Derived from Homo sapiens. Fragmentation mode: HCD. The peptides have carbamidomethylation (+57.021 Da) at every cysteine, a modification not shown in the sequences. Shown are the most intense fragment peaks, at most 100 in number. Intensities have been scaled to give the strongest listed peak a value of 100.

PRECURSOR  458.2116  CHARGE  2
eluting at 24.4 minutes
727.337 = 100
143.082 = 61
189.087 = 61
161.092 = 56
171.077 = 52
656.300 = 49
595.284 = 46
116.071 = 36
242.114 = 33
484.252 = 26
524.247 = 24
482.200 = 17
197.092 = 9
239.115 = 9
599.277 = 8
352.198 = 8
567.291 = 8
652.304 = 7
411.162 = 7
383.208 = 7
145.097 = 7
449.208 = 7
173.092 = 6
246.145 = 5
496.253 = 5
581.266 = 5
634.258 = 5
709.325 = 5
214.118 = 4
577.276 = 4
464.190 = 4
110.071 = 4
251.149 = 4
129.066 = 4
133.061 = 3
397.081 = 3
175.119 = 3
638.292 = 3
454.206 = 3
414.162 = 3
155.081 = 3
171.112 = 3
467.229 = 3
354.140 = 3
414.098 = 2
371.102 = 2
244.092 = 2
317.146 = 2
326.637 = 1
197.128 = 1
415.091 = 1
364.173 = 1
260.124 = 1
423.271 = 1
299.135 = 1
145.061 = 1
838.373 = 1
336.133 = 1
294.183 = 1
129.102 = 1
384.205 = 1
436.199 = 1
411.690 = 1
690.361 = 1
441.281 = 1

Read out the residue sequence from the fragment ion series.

The precursor at m/z 458.2116 with charge 2+ has a neutral mass of 914.409 Da.

Take water plus a proton (19.018) as the start and read the y series from the C-terminus:
y? 133.061: +114.043 = maybe N, or G + G
y? 246.145: +113.084 = L/I
y? 383.208: +137.063 = H
y? 484.252: +101.044 = T
y? 599.277: +115.025 = D
y? 656.300: +57.023 = G
y? 727.337: +71.037 = A
How far from the last y ion to MH+? 188.08 = a gap (could be G + M, or S + T, in either order)

Starting from a proton (1.007), the b series reads from the N-terminus:
b2 189.087: +188.080 = a gap (could be G + M, or S + T, in either order)
b3 260.124: +71.037 = A
b4 317.146: +57.022 = G

The steps fix [188.080 Da]AGDTHL[114.043 Da], where a mass stands for residues that they leave open. I and L are not distinguished.

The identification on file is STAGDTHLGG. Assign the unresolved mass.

ST accounts for the 188.080 gap (calc. 188.080).
GG accounts for the 114.043 gap (calc. 114.043).
The whole peptide comes to 914.409 Da, against 914.409 measured.

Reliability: 0.99
Peaks accounted for: y2 133.06, y3 246.15, y4 383.21, y5 484.25, y6 599.28, y7 656.30, y8 727.34, y8++ 364.17, b2 189.09, b3 260.12, b4 317.15, y6-H2O 581.27, y7-H2O 638.29, y8-H2O 709.33, b2-H2O 171.08, b3-H2O 242.11, b4-H2O 299.14, b5-H2O 414.16, b7-H2O++ 326.64, b9-H2O++ 411.69, a2 161.09, parent-H2O++ 449.21, internal-AG 129.07, internal-TA-CO 145.10, internal-TA-H2O 155.08, internal-LG 171.11, internal-TA 173.09, internal-TH 239.12, internal-AGD 244.09, internal-HL 251.15, internal-DTH-H2O 336.13, internal-THL 352.20, internal-DTH 354.14, internal-GDTH 411.16, internal-DTHL 467.23, immonium H 110.07